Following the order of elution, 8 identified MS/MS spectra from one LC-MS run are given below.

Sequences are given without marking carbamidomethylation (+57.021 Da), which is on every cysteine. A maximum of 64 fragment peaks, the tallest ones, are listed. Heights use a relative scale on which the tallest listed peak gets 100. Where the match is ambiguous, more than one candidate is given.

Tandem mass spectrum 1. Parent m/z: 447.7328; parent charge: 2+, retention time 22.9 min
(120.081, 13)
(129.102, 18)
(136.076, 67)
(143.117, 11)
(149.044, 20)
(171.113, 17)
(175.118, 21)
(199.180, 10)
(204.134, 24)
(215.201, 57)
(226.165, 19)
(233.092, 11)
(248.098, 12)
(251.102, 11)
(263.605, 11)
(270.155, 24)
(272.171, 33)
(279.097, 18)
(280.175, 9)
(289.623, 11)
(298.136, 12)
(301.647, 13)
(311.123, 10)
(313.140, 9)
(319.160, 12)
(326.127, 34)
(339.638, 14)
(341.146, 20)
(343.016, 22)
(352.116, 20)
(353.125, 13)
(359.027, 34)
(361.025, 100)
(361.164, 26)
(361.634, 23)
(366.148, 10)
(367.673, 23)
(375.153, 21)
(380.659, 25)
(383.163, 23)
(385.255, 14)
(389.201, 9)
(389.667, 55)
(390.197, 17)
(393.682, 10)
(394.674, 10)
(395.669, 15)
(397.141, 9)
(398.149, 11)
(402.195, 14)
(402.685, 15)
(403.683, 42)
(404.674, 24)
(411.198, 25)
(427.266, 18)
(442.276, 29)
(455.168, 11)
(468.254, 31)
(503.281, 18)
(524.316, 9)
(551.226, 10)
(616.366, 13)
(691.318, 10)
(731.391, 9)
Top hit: YDIIADGK, probability 99%
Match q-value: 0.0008
Assigned peaks:
(120.081, 13) n/a
(129.102, 18) y1-H2O
(136.076, 67) Y immonium
(143.117, 11) n/a
(149.044, 20) n/a
(171.113, 17) n/a
(175.118, 21) n/a
(199.180, 10) n/a
(204.134, 24) y2
(215.201, 57) n/a
(226.165, 19) n/a
(233.092, 11) n/a
(248.098, 12) n/a
(251.102, 11) a2
(263.605, 11) n/a
(270.155, 24) n/a
(272.171, 33) n/a
(279.097, 18) b2
(280.175, 9) n/a
(289.623, 11) n/a
(298.136, 12) n/a
(301.647, 13) n/a
(311.123, 10) n/a
(313.140, 9) n/a
(319.160, 12) y3
(326.127, 34) n/a
(339.638, 14) n/a
(341.146, 20) n/a
(343.016, 22) n/a
(352.116, 20) n/a
(353.125, 13) n/a
(359.027, 34) n/a
(361.025, 100) n/a
(361.164, 26) n/a
(361.634, 23) n/a
(366.148, 10) n/a
(367.673, 23) n/a
(375.153, 21) n/a
(380.659, 25) n/a
(383.163, 23) n/a
(385.255, 14) n/a
(389.201, 9) n/a
(389.667, 55) n/a
(390.197, 17) y4
(393.682, 10) n/a
(394.674, 10) n/a
(395.669, 15) n/a
(397.141, 9) n/a
(398.149, 11) n/a
(402.195, 14) n/a
(402.685, 15) n/a
(403.683, 42) n/a
(404.674, 24) n/a
(411.198, 25) n/a
(427.266, 18) n/a
(442.276, 29) n/a
(455.168, 11) n/a
(468.254, 31) n/a
(503.281, 18) y5
(524.316, 9) n/a
(551.226, 10) n/a
(616.366, 13) y6
(691.318, 10) n/a
(731.391, 9) y7

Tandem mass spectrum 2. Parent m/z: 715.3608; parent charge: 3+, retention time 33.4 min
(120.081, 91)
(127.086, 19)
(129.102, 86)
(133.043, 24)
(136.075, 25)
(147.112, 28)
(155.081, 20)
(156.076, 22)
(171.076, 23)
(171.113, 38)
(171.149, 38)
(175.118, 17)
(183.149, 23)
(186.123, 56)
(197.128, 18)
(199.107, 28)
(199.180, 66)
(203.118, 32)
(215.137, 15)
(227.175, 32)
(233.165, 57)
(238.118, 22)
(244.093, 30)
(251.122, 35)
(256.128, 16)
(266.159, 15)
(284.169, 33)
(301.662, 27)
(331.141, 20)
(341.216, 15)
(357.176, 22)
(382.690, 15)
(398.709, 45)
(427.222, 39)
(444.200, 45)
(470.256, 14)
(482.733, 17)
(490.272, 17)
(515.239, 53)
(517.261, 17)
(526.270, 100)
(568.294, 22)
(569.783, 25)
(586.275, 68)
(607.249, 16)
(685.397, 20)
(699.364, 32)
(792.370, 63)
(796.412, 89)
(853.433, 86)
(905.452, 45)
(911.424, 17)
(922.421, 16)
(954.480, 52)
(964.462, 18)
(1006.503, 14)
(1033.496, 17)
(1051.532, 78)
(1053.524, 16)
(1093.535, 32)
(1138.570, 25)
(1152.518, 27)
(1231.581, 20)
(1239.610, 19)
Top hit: GKEFCGLITSPTGPLAACHK, probability 99%
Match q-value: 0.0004
Assigned peaks:
(120.081, 91) F immonium
(127.086, 19) int(GP-CO)
(129.102, 86) y1-H2O
(133.043, 24) C(cam) immonium
(136.075, 25) n/a
(147.112, 28) y1
(155.081, 20) int(GP)
(156.076, 22) n/a
(171.076, 23) n/a
(171.113, 38) int(GL)
(171.149, 38) n/a
(175.118, 17) n/a
(183.149, 23) n/a
(186.123, 56) b2
(197.128, 18) int(IT-H2O)
(199.107, 28) int(PT)
(199.180, 66) int(LI-CO)
(203.118, 32) n/a
(215.137, 15) int(IT)
(227.175, 32) int(LI)
(233.165, 57) n/a
(238.118, 22) int(PTG-H2O)
(244.093, 30) n/a
(251.122, 35) n/a
(256.128, 16) int(PTG)
(266.159, 15) y2-H2O
(284.169, 33) y2
(301.662, 27) n/a
(331.141, 20) b6-H2O 2+
(341.216, 15) n/a
(357.176, 22) n/a
(382.690, 15) n/a
(398.709, 45) y7 2+
(427.222, 39) y8 2+
(444.200, 45) y3
(470.256, 14) n/a
(482.733, 17) n/a
(490.272, 17) n/a
(515.239, 53) y4
(517.261, 17) y10-H2O 2+
(526.270, 100) y10 2+
(568.294, 22) n/a
(569.783, 25) y11 2+
(586.275, 68) y5
(607.249, 16) n/a
(685.397, 20) n/a
(699.364, 32) y6
(792.370, 63) b7
(796.412, 89) y7
(853.433, 86) y8
(905.452, 45) b8
(911.424, 17) n/a
(922.421, 16) n/a
(954.480, 52) y9
(964.462, 18) n/a
(1006.503, 14) b9
(1033.496, 17) n/a
(1051.532, 78) y10
(1053.524, 16) n/a
(1093.535, 32) b10
(1138.570, 25) y11
(1152.518, 27) n/a
(1231.581, 20) n/a
(1239.610, 19) y12

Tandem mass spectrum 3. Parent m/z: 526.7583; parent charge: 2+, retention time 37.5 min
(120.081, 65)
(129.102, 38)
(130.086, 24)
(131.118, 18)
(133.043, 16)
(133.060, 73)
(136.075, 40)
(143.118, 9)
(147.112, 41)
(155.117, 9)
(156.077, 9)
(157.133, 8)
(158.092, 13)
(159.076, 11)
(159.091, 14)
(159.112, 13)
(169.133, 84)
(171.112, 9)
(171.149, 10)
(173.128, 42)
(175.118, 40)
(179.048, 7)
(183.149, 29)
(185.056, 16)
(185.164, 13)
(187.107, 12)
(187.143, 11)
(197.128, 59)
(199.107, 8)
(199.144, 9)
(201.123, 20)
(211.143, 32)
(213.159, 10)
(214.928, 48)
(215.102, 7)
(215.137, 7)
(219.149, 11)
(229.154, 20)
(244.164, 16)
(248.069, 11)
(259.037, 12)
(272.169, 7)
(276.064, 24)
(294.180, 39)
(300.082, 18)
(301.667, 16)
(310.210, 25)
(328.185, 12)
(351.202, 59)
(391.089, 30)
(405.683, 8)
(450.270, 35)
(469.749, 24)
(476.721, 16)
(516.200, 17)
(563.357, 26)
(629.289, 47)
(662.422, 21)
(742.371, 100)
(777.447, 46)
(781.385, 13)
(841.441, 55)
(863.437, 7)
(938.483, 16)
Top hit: DCDVLVGFK, probability 99%
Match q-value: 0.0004
Assigned peaks:
(120.081, 65) F immonium
(129.102, 38) y1-H2O
(130.086, 24) y1-NH3
(131.118, 18) n/a
(133.043, 16) C(cam) immonium
(133.060, 73) n/a
(136.075, 40) n/a
(143.118, 9) n/a
(147.112, 41) y1
(155.117, 9) n/a
(156.077, 9) n/a
(157.133, 8) n/a
(158.092, 13) n/a
(159.076, 11) n/a
(159.091, 14) n/a
(159.112, 13) n/a
(169.133, 84) n/a
(171.112, 9) n/a
(171.149, 10) n/a
(173.128, 42) n/a
(175.118, 40) n/a
(179.048, 7) n/a
(183.149, 29) n/a
(185.056, 16) n/a
(185.164, 13) n/a
(187.107, 12) n/a
(187.143, 11) n/a
(197.128, 59) n/a
(199.107, 8) n/a
(199.144, 9) n/a
(201.123, 20) n/a
(211.143, 32) n/a
(213.159, 10) n/a
(214.928, 48) n/a
(215.102, 7) n/a
(215.137, 7) n/a
(219.149, 11) n/a
(229.154, 20) n/a
(244.164, 16) n/a
(248.069, 11) a2
(259.037, 12) n/a
(272.169, 7) n/a
(276.064, 24) b2
(294.180, 39) y2
(300.082, 18) n/a
(301.667, 16) n/a
(310.210, 25) n/a
(328.185, 12) int(DVL)
(351.202, 59) y3
(391.089, 30) b3
(405.683, 8) n/a
(450.270, 35) y4
(469.749, 24) n/a
(476.721, 16) n/a
(516.200, 17) n/a
(563.357, 26) y5
(629.289, 47) n/a
(662.422, 21) y6
(742.371, 100) n/a
(777.447, 46) y7
(781.385, 13) n/a
(841.441, 55) n/a
(863.437, 7) n/a
(938.483, 16) n/a

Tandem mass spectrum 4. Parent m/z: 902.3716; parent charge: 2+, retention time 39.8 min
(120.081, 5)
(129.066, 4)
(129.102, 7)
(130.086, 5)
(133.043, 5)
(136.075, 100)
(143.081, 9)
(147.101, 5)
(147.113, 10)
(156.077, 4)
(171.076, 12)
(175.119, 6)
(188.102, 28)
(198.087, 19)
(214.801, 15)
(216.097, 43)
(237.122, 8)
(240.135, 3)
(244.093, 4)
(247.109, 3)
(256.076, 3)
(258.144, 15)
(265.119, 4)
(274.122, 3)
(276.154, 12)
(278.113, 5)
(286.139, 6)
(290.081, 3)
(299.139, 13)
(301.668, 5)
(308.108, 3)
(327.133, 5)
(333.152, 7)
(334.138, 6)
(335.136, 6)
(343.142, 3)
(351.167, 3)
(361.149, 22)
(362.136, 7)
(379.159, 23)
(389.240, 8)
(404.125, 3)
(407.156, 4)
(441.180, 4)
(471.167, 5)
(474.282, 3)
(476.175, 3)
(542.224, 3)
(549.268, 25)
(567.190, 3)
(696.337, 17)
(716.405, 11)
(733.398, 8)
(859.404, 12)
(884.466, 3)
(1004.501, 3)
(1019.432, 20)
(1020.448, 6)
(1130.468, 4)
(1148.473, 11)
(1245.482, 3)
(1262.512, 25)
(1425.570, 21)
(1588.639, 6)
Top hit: NTYYNECYFCIEK, probability 99%
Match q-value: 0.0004
Assigned peaks:
(120.081, 5) F immonium
(129.066, 4) n/a
(129.102, 7) y1-H2O
(130.086, 5) y1-NH3
(133.043, 5) C(cam) immonium
(136.075, 100) Y immonium
(143.081, 9) n/a
(147.101, 5) n/a
(147.113, 10) y1
(156.077, 4) n/a
(171.076, 12) n/a
(175.119, 6) n/a
(188.102, 28) a2
(198.087, 19) b2-H2O
(214.801, 15) n/a
(216.097, 43) b2
(237.122, 8) int(TY-CO)
(240.135, 3) n/a
(244.093, 4) int(NE)
(247.109, 3) int(TY-H2O)
(256.076, 3) n/a
(258.144, 15) y2-H2O
(265.119, 4) int(TY)
(274.122, 3) int(CI)
(276.154, 12) y2
(278.113, 5) int(YN)
(286.139, 6) n/a
(290.081, 3) int(EC)
(299.139, 13) int(YY-CO)
(301.668, 5) n/a
(308.108, 3) int(FC)
(327.133, 5) int(YY)
(333.152, 7) n/a
(334.138, 6) n/a
(335.136, 6) n/a
(343.142, 3) n/a
(351.167, 3) a3
(361.149, 22) b3-H2O
(362.136, 7) b3-NH3
(379.159, 23) b3
(389.240, 8) y3
(404.125, 3) int(NEC)
(407.156, 4) int(YNE)
(441.180, 4) n/a
(471.167, 5) int(CYF)
(474.282, 3) n/a
(476.175, 3) n/a
(542.224, 3) b4
(549.268, 25) y4
(567.190, 3) n/a
(696.337, 17) y5
(716.405, 11) n/a
(733.398, 8) n/a
(859.404, 12) y6
(884.466, 3) n/a
(1004.501, 3) n/a
(1019.432, 20) y7
(1020.448, 6) n/a
(1130.468, 4) y8-H2O
(1148.473, 11) y8
(1245.482, 3) y9-NH3
(1262.512, 25) y9
(1425.570, 21) y10
(1588.639, 6) y11

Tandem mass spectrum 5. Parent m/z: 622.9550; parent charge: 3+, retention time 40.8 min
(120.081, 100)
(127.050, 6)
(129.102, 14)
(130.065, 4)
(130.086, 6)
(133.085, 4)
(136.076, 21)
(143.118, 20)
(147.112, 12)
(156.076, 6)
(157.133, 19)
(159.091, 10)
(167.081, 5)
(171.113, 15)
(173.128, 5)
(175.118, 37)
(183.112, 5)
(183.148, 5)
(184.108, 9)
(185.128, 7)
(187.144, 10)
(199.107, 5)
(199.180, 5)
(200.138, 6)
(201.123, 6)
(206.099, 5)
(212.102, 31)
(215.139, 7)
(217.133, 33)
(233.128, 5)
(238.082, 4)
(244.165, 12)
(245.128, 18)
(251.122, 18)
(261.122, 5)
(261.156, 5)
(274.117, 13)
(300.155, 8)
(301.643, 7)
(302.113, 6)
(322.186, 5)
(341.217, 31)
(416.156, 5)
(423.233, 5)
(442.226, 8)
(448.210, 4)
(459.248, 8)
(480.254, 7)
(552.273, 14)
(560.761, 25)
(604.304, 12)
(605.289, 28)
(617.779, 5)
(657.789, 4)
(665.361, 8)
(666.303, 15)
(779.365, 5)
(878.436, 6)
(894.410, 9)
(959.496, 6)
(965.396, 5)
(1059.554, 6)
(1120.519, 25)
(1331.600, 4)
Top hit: GSFPFPNPEGTNYHFR, probability 90%
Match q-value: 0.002
Assigned peaks:
(120.081, 100) F immonium
(127.050, 6) b2-H2O
(129.102, 14) n/a
(130.065, 4) n/a
(130.086, 6) n/a
(133.085, 4) n/a
(136.076, 21) Y immonium
(143.118, 20) n/a
(147.112, 12) n/a
(156.076, 6) n/a
(157.133, 19) n/a
(159.091, 10) n/a
(167.081, 5) n/a
(171.113, 15) n/a
(173.128, 5) n/a
(175.118, 37) y1
(183.112, 5) n/a
(183.148, 5) n/a
(184.108, 9) int(PN-CO)
(185.128, 7) n/a
(187.144, 10) n/a
(199.107, 5) n/a
(199.180, 5) n/a
(200.138, 6) n/a
(201.123, 6) n/a
(206.099, 5) n/a
(212.102, 31) int(PN)
(215.139, 7) n/a
(217.133, 33) int(FP-CO)
(233.128, 5) n/a
(238.082, 4) n/a
(244.165, 12) n/a
(245.128, 18) int(FP)
(251.122, 18) n/a
(261.122, 5) n/a
(261.156, 5) n/a
(274.117, 13) b3-H2O
(300.155, 8) n/a
(301.643, 7) n/a
(302.113, 6) n/a
(322.186, 5) y2
(341.217, 31) n/a
(416.156, 5) n/a
(423.233, 5) n/a
(442.226, 8) y3-NH3
(448.210, 4) n/a
(459.248, 8) y3
(480.254, 7) n/a
(552.273, 14) n/a
(560.761, 25) y9 2+
(604.304, 12) n/a
(605.289, 28) y4-NH3
(617.779, 5) y10 2+
(657.789, 4) y11-NH3 2+
(665.361, 8) n/a
(666.303, 15) y11 2+
(779.365, 5) y13-H2O 2+
(878.436, 6) n/a
(894.410, 9) y7
(959.496, 6) n/a
(965.396, 5) n/a
(1059.554, 6) n/a
(1120.519, 25) y9
(1331.600, 4) y11

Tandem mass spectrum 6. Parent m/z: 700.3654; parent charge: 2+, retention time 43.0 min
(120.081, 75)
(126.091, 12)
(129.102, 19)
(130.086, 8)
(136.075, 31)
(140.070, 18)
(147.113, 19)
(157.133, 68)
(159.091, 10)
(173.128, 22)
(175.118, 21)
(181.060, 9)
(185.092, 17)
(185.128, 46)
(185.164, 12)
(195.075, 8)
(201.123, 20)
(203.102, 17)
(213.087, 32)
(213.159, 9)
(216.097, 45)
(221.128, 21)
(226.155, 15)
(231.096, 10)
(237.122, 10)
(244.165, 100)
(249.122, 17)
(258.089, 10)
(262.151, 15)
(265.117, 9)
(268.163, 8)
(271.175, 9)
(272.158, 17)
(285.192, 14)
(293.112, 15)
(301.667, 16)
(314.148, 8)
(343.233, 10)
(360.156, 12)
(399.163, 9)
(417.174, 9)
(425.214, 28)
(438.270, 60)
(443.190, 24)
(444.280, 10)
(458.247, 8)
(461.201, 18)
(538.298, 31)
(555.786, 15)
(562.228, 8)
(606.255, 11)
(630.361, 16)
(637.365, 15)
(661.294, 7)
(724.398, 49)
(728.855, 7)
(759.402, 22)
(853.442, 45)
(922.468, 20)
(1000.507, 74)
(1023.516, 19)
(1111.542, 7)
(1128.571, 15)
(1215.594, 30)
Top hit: ALSQFESVIYSR, probability 99%
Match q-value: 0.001
Assigned peaks:
(120.081, 75) F immonium
(126.091, 12) n/a
(129.102, 19) n/a
(130.086, 8) n/a
(136.075, 31) Y immonium
(140.070, 18) n/a
(147.113, 19) n/a
(157.133, 68) a2
(159.091, 10) n/a
(173.128, 22) int(LS-CO)
(175.118, 21) y1
(181.060, 9) n/a
(185.092, 17) n/a
(185.128, 46) b2
(185.164, 12) int(VI-CO)
(195.075, 8) n/a
(201.123, 20) int(LS)
(203.102, 17) n/a
(213.087, 32) n/a
(213.159, 9) int(VI)
(216.097, 45) int(SQ)
(221.128, 21) n/a
(226.155, 15) n/a
(231.096, 10) n/a
(237.122, 10) n/a
(244.165, 100) a3
(249.122, 17) n/a
(258.089, 10) n/a
(262.151, 15) y2
(265.117, 9) n/a
(268.163, 8) n/a
(271.175, 9) n/a
(272.158, 17) b3
(285.192, 14) n/a
(293.112, 15) n/a
(301.667, 16) n/a
(314.148, 8) n/a
(343.233, 10) n/a
(360.156, 12) n/a
(399.163, 9) n/a
(417.174, 9) n/a
(425.214, 28) y3
(438.270, 60) n/a
(443.190, 24) n/a
(444.280, 10) n/a
(458.247, 8) n/a
(461.201, 18) n/a
(538.298, 31) y4
(555.786, 15) y9-H2O 2+
(562.228, 8) n/a
(606.255, 11) n/a
(630.361, 16) n/a
(637.365, 15) y5
(661.294, 7) n/a
(724.398, 49) y6
(728.855, 7) n/a
(759.402, 22) n/a
(853.442, 45) y7
(922.468, 20) n/a
(1000.507, 74) y8
(1023.516, 19) n/a
(1111.542, 7) y9-NH3
(1128.571, 15) y9
(1215.594, 30) y10

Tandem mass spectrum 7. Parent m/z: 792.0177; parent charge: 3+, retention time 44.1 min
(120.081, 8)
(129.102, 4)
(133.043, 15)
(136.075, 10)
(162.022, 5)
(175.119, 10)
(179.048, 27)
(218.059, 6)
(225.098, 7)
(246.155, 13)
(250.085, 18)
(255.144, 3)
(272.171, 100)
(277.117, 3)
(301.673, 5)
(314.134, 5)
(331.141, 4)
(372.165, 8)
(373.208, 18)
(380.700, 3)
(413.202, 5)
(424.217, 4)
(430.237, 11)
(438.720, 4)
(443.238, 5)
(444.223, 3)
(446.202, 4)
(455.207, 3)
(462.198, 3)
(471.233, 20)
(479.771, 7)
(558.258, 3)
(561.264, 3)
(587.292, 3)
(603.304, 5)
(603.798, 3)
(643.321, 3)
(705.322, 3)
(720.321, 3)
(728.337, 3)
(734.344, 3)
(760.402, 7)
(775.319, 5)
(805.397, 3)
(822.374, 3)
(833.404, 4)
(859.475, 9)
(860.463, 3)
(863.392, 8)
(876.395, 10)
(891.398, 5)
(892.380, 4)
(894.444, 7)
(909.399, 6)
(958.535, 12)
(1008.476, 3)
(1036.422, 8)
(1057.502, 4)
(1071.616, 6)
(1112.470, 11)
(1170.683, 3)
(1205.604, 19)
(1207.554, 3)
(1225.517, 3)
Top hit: VPSNYFNSVCGLCGNFNGDPR, probability 99%
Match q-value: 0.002
Assigned peaks:
(120.081, 8) F immonium
(129.102, 4) n/a
(133.043, 15) C(cam) immonium
(136.075, 10) Y immonium
(162.022, 5) n/a
(175.119, 10) y1
(179.048, 27) n/a
(218.059, 6) n/a
(225.098, 7) n/a
(246.155, 13) n/a
(250.085, 18) n/a
(255.144, 3) y2-NH3
(272.171, 100) y2
(277.117, 3) n/a
(301.673, 5) n/a
(314.134, 5) n/a
(331.141, 4) int(CGL)
(372.165, 8) n/a
(373.208, 18) n/a
(380.700, 3) n/a
(413.202, 5) n/a
(424.217, 4) n/a
(430.237, 11) n/a
(438.720, 4) n/a
(443.238, 5) n/a
(444.223, 3) y4
(446.202, 4) n/a
(455.207, 3) n/a
(462.198, 3) int(PSNY)
(471.233, 20) n/a
(479.771, 7) n/a
(558.258, 3) y5
(561.264, 3) b5
(587.292, 3) n/a
(603.304, 5) n/a
(603.798, 3) n/a
(643.321, 3) n/a
(705.322, 3) y6
(720.321, 3) n/a
(728.337, 3) n/a
(734.344, 3) n/a
(760.402, 7) n/a
(775.319, 5) n/a
(805.397, 3) n/a
(822.374, 3) b7
(833.404, 4) n/a
(859.475, 9) n/a
(860.463, 3) n/a
(863.392, 8) n/a
(876.395, 10) y8
(891.398, 5) b8-H2O
(892.380, 4) b8-NH3
(894.444, 7) n/a
(909.399, 6) b8
(958.535, 12) n/a
(1008.476, 3) b9
(1036.422, 8) y9
(1057.502, 4) n/a
(1071.616, 6) n/a
(1112.470, 11) n/a
(1170.683, 3) n/a
(1205.604, 19) n/a
(1207.554, 3) n/a
(1225.517, 3) b11

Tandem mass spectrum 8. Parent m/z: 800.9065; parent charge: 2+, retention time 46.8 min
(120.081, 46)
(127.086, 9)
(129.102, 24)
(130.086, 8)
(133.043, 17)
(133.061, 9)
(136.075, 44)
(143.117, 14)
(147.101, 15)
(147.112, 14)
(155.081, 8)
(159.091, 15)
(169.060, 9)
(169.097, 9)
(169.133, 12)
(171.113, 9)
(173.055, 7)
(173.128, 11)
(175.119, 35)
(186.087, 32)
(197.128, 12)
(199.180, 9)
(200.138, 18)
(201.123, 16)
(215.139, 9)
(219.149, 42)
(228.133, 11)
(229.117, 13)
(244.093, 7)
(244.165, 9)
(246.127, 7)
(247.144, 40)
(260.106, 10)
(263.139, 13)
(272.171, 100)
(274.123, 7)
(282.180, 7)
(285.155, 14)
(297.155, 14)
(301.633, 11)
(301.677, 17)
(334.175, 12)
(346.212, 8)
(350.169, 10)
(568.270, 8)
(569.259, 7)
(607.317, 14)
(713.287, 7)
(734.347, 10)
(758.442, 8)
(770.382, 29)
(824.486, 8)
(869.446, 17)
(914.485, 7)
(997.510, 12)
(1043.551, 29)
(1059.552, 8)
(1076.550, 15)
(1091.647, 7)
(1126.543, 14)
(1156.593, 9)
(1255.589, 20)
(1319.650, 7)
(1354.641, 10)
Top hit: VFVEEQVYGEFVR, probability 99%
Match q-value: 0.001
Assigned peaks:
(120.081, 46) F immonium
(127.086, 9) n/a
(129.102, 24) n/a
(130.086, 8) n/a
(133.043, 17) n/a
(133.061, 9) n/a
(136.075, 44) Y immonium
(143.117, 14) n/a
(147.101, 15) n/a
(147.112, 14) n/a
(155.081, 8) n/a
(159.091, 15) n/a
(169.060, 9) n/a
(169.097, 9) n/a
(169.133, 12) n/a
(171.113, 9) n/a
(173.055, 7) n/a
(173.128, 11) n/a
(175.119, 35) y1
(186.087, 32) n/a
(197.128, 12) n/a
(199.180, 9) n/a
(200.138, 18) n/a
(201.123, 16) n/a
(215.139, 9) n/a
(219.149, 42) a2
(228.133, 11) n/a
(229.117, 13) n/a
(244.093, 7) n/a
(244.165, 9) n/a
(246.127, 7) n/a
(247.144, 40) b2
(260.106, 10) n/a
(263.139, 13) n/a
(272.171, 100) n/a
(274.123, 7) n/a
(282.180, 7) n/a
(285.155, 14) n/a
(297.155, 14) n/a
(301.633, 11) n/a
(301.677, 17) n/a
(334.175, 12) n/a
(346.212, 8) b3
(350.169, 10) n/a
(568.270, 8) n/a
(569.259, 7) n/a
(607.317, 14) y5
(713.287, 7) n/a
(734.347, 10) n/a
(758.442, 8) n/a
(770.382, 29) y6
(824.486, 8) n/a
(869.446, 17) y7
(914.485, 7) n/a
(997.510, 12) y8
(1043.551, 29) n/a
(1059.552, 8) n/a
(1076.550, 15) n/a
(1091.647, 7) n/a
(1126.543, 14) y9
(1156.593, 9) n/a
(1255.589, 20) y10
(1319.650, 7) n/a
(1354.641, 10) y11

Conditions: Organism of origin: Mus musculus. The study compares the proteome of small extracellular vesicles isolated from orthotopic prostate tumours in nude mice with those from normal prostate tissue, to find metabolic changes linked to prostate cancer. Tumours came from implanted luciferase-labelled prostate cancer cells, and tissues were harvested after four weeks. sEVs isolated by ultracentrifugation with an iodixanol cushion; urea lysis, reduction and alkylation, acetone precipitation, trypsin digestion, C18 desalting; label-free LC-MS/MS on a Q Exactive HF. Sample conditions: material: prostate tissue small extracellular vesicles; extract: ultracentrifugation with iodixanol density cushion. For digestion, trypsin was used. Which instrument and fragmentation? Q Exactive HF and HCD.